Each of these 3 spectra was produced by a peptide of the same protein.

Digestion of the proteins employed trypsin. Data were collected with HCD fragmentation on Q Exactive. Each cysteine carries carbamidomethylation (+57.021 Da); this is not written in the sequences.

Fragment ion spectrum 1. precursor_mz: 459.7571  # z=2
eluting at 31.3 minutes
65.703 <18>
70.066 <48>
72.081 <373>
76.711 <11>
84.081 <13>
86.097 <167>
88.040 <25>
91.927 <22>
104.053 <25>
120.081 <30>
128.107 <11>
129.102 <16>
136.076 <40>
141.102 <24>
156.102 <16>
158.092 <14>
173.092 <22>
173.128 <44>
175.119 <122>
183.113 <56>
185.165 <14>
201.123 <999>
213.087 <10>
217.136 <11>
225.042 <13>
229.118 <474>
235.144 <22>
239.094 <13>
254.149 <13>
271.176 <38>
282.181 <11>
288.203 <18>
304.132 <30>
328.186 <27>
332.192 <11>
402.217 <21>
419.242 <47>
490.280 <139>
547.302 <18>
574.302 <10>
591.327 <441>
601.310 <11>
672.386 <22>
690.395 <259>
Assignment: DLVTAMLR (prob. 99%)
Explained peaks: y1+ 175.119, y2+ 288.203, y3+ 419.242, y4+ 490.280, y5+ 591.327, y6+ 690.395, b2+ 229.118, b3+ 328.186, y1-NH3+ 158.092, y2-NH3+ 271.176, y3-NH3+ 402.217, y5-NH3+ 574.302, y6-H2O+ 672.386, a1+ 88.040, a2+ 201.123, TA internal 173.092, TAM internal 304.132, V immonium 72.081, L/I immonium 86.097, M immonium 104.053

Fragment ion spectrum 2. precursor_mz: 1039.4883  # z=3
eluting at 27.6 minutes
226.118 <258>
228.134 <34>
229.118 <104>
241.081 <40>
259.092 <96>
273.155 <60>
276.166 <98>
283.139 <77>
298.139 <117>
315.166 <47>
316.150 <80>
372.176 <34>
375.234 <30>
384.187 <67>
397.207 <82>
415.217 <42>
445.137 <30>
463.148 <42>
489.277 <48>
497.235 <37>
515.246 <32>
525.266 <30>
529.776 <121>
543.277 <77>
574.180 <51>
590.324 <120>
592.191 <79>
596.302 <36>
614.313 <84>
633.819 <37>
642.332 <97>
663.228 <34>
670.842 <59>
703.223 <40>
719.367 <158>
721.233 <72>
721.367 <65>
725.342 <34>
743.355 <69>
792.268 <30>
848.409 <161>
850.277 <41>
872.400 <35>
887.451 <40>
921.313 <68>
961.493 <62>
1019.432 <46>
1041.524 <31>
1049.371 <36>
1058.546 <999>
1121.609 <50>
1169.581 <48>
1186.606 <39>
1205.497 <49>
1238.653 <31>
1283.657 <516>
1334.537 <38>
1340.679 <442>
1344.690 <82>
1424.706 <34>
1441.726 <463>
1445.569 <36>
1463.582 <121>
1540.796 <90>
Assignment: VESVQAEEM[+15.9949]GEEELVTGPQPLEETNVTR (prob. 99%)
Explained peaks: y2+ 276.166, y3+ 375.234, y4+ 489.277, y5+ 590.324, y6+ 719.367, y7+ 848.409, y8+ 961.493, y9+ 1058.546, y9++ 529.776, y10+ 1186.606, y11+ 1283.657, y11++ 642.332, y12+ 1340.679, y12++ 670.842, y13+ 1441.726, y13++ 721.367, y14+ 1540.796, b2+ 229.118, b3+ 316.150, b4+ 415.217, b5+ 543.277, b6+ 614.313, b7+ 743.355, b8+ 872.400, b9+ 1019.432, b11+ 1205.497, b12+ 1334.537, b13+ 1463.582, y9-NH3+ 1041.524, y10-NH3+ 1169.581, y11-NH3++ 633.819, y13-NH3+ 1424.706, b3-H2O+ 298.139, b4-H2O+ 397.207, b5-H2O+ 525.266, b6-H2O+ 596.302, b7-H2O+ 725.342, b13-H2O+ 1445.569, PQ internal 226.118, VQ internal 228.134, EE-H2O internal 241.081, EE internal 259.092, GPQ internal 283.139, SVQ internal 315.166, EEL internal 372.176, TGPQ internal 384.187, EEM[+15.9949]G internal 463.148

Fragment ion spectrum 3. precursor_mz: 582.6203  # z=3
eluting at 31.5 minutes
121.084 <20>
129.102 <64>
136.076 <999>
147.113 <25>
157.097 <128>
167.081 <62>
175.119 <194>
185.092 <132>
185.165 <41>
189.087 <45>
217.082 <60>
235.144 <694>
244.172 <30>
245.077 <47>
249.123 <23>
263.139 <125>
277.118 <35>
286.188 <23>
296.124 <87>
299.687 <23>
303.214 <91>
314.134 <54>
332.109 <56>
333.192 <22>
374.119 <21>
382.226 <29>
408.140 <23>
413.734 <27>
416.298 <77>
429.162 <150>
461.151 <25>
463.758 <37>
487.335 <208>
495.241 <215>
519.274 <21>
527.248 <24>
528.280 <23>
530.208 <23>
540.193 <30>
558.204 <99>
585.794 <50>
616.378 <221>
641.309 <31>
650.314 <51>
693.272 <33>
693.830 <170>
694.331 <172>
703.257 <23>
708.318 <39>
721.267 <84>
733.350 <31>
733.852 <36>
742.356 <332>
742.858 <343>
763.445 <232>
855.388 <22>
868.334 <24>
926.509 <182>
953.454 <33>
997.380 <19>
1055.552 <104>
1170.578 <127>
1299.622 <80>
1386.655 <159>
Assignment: VYPSEDEYFEAIKR (prob. 99%)
Explained peaks: y1+ 175.119, y2+ 303.214, y3+ 416.298, y4+ 487.335, y4++ 244.172, y5+ 616.378, y6+ 763.445, y6++ 382.226, y7+ 926.509, y7++ 463.758, y8+ 1055.552, y8++ 528.280, y9+ 1170.578, y9++ 585.794, y10+ 1299.622, y10++ 650.314, y11+ 1386.655, y11++ 693.830, y12++ 742.356, y12+++ 495.241, b2+ 263.139, y2-NH3+ 286.188, y5-H2O++ 299.687, y8-H2O++ 519.274, y10-H2O++ 641.309, y12-H2O++ 733.350, a2+ 235.144, PS-CO internal 157.097, PS-H2O internal 167.081, PS internal 185.092, SE-CO internal 189.087, SE internal 217.082, ED internal 245.077, FE-CO internal 249.123, FE internal 277.118, PSE-H2O internal 296.124, PSE internal 314.134, SED internal 332.109, EDE internal 374.119, DEY internal 408.140, PSED internal 429.162, SEDE internal 461.151, PSEDE internal 558.204, PSEDEY internal 721.267, Y immonium 136.076, y11++ isotope 694.331, y12-H2O++ isotope 733.852, y12++ isotope 742.858

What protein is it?
PTS system fructose/mannose-specific IIC component (COPRO5265_1497, B5Y675, Coprothermobacter proteolyticus).

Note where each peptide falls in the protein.
VESVQAEEMGEEELVTGPQPLEETNVTR (252-279), DLVTAMLR (281-288), VYPSEDEYFEAIKR (318-331).

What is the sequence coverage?
In residues: 50 of 544, or 9%.